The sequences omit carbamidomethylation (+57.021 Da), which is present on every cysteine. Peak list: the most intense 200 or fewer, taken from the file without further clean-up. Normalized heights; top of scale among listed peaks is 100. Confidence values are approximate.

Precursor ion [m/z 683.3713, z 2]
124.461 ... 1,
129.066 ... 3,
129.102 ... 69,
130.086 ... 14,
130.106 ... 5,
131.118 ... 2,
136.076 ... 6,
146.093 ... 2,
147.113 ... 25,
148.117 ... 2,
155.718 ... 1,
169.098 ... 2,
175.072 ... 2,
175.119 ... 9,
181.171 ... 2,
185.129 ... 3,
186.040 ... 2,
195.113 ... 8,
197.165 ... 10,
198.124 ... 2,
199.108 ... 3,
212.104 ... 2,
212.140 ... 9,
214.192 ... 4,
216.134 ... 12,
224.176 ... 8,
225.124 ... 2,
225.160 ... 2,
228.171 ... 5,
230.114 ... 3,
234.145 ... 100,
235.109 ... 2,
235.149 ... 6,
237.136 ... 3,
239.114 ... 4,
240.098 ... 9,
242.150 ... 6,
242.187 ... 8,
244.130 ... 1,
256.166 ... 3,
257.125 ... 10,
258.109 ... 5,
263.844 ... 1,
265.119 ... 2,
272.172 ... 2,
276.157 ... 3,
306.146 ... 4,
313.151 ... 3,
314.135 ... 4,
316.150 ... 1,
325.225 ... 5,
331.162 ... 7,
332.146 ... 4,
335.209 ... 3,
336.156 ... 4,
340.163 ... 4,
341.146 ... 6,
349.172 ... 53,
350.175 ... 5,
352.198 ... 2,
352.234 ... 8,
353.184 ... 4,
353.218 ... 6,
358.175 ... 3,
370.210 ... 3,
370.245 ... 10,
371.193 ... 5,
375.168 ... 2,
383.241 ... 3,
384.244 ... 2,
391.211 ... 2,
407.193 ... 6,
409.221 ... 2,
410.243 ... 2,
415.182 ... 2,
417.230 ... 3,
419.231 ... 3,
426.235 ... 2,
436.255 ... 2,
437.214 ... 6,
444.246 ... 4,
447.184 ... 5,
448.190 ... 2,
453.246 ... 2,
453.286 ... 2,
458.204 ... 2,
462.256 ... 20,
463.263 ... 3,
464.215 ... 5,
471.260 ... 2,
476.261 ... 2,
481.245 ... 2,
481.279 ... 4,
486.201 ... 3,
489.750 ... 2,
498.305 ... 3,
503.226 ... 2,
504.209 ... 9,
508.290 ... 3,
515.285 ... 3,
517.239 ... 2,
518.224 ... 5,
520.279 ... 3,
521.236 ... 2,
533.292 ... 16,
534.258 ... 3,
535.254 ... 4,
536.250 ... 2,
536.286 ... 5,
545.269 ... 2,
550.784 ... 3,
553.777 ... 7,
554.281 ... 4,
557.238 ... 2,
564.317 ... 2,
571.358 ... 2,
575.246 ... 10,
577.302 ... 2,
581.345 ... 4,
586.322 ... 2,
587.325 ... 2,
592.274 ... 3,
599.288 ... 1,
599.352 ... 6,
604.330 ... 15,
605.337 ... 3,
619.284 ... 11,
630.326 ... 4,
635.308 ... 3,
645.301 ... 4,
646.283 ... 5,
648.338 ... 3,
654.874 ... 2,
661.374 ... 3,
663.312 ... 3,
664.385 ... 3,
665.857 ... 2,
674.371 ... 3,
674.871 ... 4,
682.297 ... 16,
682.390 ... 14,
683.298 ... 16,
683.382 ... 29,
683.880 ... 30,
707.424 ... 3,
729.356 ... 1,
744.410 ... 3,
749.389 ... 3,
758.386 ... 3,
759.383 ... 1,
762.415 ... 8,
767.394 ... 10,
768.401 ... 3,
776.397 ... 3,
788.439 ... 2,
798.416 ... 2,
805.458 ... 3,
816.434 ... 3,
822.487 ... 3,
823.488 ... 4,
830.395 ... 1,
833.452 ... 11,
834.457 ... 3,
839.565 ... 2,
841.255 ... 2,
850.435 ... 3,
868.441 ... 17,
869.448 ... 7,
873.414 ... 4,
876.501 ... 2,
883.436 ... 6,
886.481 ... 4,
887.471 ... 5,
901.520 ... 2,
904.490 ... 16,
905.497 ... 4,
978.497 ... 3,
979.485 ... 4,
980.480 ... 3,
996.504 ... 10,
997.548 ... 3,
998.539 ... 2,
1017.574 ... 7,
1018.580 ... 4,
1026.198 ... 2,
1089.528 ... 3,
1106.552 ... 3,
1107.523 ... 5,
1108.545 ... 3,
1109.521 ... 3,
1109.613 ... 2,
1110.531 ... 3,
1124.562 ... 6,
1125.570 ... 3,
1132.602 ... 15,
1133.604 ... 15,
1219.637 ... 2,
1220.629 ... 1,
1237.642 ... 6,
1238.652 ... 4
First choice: KLQQTYAALN(+0.98)SK
Certainty: confident
Not ruled out: none
Mods: deamidation on N10
Chemical formula: C60H100N16O20
Intensity explained: 61%
Bonds covered: 11 of 11
Observed mass: 1364.728 Da
Order not shown by the fragments: none
Peak identities:
147.113 y_1
234.145 y_2
349.172 y_3
462.256 y_4
533.292 y_5
604.330 y_6
767.394 y_7
868.441 y_8
996.504 y_9
1124.562 y_10
1237.642 y_11
242.187 b_2
370.245 b_3
498.305 b_4
599.352 b_5
762.415 b_6
833.452 b_7
417.230 b_7++
904.490 b_8
1017.574 b_9
1132.602 b_10
1219.637 b_11
129.102 y_1-H2O
130.086 y_1-NH3
216.134 y_2-H2O
331.162 y_3-H2O
332.146 y_3-NH3
444.246 y_4-H2O
515.285 y_5-H2O
586.322 y_6-H2O
749.389 y_7-H2O
850.435 y_8-H2O
978.497 y_9-H2O
489.750 y_9-H2O++
1106.552 y_10-H2O
1107.523 y_10-NH3
553.777 y_10-H2O++
224.176 b_2-H2O
225.160 b_2-NH3
352.234 b_3-H2O
353.218 b_3-NH3
481.279 b_4-NH3
581.345 b_5-H2O
744.410 b_6-H2O
886.481 b_8-H2O
887.471 b_8-NH3
214.192 a_2
571.358 a_5
805.458 a_7
674.371 p-H2O++
185.129 AL internal
212.104 QT-H2O internal
230.114 QT internal
235.109 YA internal
242.150 LQ internal
256.166 AAL internal
257.125 QQ internal
265.119 TY internal
306.146 YAA internal
316.150 LN(+0.98)S internal
336.156 TYA internal
340.163 QQT-H2O internal
358.175 QQT internal
370.210 LQQ internal
371.193 AALN(+0.98) internal
407.193 TYAA internal
419.231 YAAL internal
464.215 QTYA internal
471.260 LQQT internal
521.236 QQTY internal
136.076 imm. Y
130.106 y_1-H2O 13C
148.117 y_1 13C
235.149 y_2 13C
350.175 y_3 13C
463.263 y_4 13C
554.281 y_10-H2O++ 13C
587.325 y_6-H2O 13C
605.337 y_6 13C
674.871 p-H2O++ 13C
768.401 y_7 13C
834.457 b_7 13C
869.448 y_8 13C
905.497 b_8 13C
1018.580 b_9 13C
1125.570 y_10 13C
1133.604 b_10 13C
1238.652 y_11 13C

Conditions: Species of origin: Homo sapiens. The sample: clinical group: histologically normal; time: adult; material: CD4+ T cells; extract: basic reversed-phase peptide fractionation; method: basic reversed-phase fractionation, LTQ Orbitrap Elite; fraction: 15. Fragmentation | HCD.